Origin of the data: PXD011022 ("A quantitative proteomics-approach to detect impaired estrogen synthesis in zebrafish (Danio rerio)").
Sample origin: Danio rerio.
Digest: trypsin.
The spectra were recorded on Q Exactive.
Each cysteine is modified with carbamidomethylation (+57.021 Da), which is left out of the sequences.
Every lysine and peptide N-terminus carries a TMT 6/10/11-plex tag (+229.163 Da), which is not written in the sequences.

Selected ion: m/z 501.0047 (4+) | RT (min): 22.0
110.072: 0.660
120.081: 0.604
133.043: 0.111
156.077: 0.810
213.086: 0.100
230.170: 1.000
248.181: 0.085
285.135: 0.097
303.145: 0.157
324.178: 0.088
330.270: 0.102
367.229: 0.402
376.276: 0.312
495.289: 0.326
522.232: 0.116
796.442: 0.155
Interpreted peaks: immonium H at 110.072, immonium F at 120.081, immonium C(cam) at 133.043, y1 at 156.077, internal PD at 213.086, cleaved tag at 230.170, y2-H2O at 285.135, y2 at 303.145, b1 at 367.229, b3 at 495.289, internal PEKPD at 796.442
Proposed peptide: HAGCTFPEKPDFH (90%)
PTMs: only the fixed ones
Calculated monoisotopic mass: 1999.9980 Da
Bond coverage: 4 of 12
Protein match: Adenosine kinase (adka, Q6P3J9)
Residues: 347-359
Residues whose order the peaks leave open: A2-G3, C4-D11